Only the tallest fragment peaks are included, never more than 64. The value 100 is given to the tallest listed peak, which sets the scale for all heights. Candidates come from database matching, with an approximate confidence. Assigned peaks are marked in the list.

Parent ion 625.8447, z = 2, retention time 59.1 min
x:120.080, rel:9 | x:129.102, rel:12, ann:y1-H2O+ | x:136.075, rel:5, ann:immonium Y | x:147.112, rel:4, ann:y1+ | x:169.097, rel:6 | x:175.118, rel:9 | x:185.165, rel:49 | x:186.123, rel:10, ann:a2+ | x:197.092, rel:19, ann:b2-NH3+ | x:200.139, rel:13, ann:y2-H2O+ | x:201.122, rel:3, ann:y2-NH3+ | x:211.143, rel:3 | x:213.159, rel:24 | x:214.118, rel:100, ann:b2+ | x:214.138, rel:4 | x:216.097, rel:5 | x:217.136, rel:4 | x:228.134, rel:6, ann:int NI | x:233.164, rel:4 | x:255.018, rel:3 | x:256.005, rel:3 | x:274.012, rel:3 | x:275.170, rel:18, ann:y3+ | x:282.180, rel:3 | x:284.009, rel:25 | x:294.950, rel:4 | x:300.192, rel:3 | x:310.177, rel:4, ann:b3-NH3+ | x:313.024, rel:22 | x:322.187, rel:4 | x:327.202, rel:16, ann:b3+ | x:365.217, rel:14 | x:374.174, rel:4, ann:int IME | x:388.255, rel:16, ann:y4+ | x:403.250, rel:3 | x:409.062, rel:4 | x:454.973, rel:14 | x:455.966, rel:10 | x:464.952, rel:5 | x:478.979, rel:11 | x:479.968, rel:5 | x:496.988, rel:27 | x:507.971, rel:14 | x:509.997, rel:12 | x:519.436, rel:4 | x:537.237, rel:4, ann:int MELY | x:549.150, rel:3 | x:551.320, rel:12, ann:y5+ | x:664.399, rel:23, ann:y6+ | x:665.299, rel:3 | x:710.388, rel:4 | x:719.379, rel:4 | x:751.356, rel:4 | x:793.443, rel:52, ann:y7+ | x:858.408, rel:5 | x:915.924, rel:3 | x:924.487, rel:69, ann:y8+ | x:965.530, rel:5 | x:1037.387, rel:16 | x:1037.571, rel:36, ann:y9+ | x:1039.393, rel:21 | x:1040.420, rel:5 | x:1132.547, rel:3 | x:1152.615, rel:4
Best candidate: VNIMELYLGAK (confidence 99%)
Monoisotopic mass: 1249.6740 Da | Intensity explained: 52% | Bonds covered: 8 of 10 | Protein match: Interleukin-36 receptor antagonist protein (IL36RN, Q9UBH0) | Residues: 83-93 | Protein's organism: Homo sapiens | Measured neutral mass: 1249.675 Da | Order not shown by the fragments: V1-N2, G9-A10

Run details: Biological source: Homo sapiens. The technique used to fragment the peptides was HCD.